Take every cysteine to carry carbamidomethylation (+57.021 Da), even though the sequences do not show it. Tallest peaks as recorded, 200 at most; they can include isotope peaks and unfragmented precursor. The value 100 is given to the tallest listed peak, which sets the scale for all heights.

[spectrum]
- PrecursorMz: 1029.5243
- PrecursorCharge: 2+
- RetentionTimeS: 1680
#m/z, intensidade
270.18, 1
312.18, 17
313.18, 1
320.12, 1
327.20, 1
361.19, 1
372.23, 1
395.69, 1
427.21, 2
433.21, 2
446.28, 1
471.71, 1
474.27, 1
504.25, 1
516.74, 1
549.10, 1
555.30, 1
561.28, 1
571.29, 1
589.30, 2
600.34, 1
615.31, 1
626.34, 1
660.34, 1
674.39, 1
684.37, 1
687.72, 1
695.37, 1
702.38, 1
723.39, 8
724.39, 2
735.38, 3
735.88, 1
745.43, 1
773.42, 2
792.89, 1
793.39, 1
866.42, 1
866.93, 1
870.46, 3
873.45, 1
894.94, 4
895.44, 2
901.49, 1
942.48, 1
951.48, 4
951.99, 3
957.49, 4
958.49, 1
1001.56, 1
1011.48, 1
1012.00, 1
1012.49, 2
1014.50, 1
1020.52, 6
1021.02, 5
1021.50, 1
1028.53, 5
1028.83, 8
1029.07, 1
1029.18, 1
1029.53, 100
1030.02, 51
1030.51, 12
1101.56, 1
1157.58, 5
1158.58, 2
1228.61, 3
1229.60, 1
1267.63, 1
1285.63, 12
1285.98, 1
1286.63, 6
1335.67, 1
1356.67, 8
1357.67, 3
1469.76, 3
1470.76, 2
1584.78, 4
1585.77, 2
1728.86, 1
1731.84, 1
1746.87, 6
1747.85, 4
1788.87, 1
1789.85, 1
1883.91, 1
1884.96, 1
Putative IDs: {"GVIGFDLAGAEASFPAKDHR": "very strong, 99%"}
Modifications: none; Chemical formula: C92H140N26O28; Monoisotopic mass: 2057.0330 Da; Mass error: +0.5 ppm; Backbone bonds with an ion: 17 of 19; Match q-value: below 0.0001; From protein: adenosine deaminase (add, Q1DC52); Position in protein: 165-184; Taxon: Myxococcus xanthus; Neutral mass: 2057.034 Da; Order not fixed by the main ion series: G1-V2, E11-A12
Fragment annotation:
  270.18 b3+
  312.18 y2+
  313.18 y2+ isotope
  320.12 int(GFD)
  327.20 b4+
  427.21 y3+
  433.21 int(IGFD)
  446.28 a5+
  474.27 b5+
  555.30 y4+
  571.29 b6-H2O+
  589.30 b6+
  626.34 y5+
  674.39 a7+
  684.37 b7-H2O+
  702.38 b7+
  723.39 y6+
  724.39 y6+ isotope
  735.38 y14++
  735.88 y14++ isotope
  745.43 a8+
  773.42 b8+
  792.89 y15++
  793.39 y15++ isotope
  866.42 y16++
  866.93 y16++ isotope
  870.46 y7+
  894.94 y17++
  895.44 y17++ isotope
  901.49 b10+
  942.48 b19++
  951.48 y18++
  951.99 y18++ isotope
  957.49 y8+
  958.49 y8+ isotope
  1011.48 y9-NH3+
  1020.52 p-H2O++
  1021.02 p-H2O++ isotope
  1029.53 p++
  1101.56 b12+
  1157.58 y10+
  1158.58 y10+ isotope
  1228.61 y11+
  1267.63 y12-H2O+
  1285.63 y12+
  1286.63 y12+ isotope
  1335.67 b14+
  1356.67 y13+
  1357.67 y13+ isotope
  1469.76 y14+
  1470.76 y14+ isotope
  1584.78 y15+
  1585.77 y15+ isotope
  1728.86 b18-H2O+
  1731.84 y16+
  1746.87 b18+
  1788.87 y17+
  1883.91 b19+
  1884.96 y18-NH3+

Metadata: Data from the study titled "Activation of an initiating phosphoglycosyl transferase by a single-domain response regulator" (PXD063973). Sample source (organism): Myxococcus xanthus DK 1622. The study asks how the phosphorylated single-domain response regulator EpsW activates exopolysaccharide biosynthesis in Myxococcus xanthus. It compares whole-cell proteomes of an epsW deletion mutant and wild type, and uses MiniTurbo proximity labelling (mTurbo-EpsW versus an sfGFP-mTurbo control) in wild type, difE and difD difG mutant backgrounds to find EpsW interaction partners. The digesting enzyme was trypsin. Spectra were acquired by HCD fragmentation; the instrument was Orbitrap Exploris 480.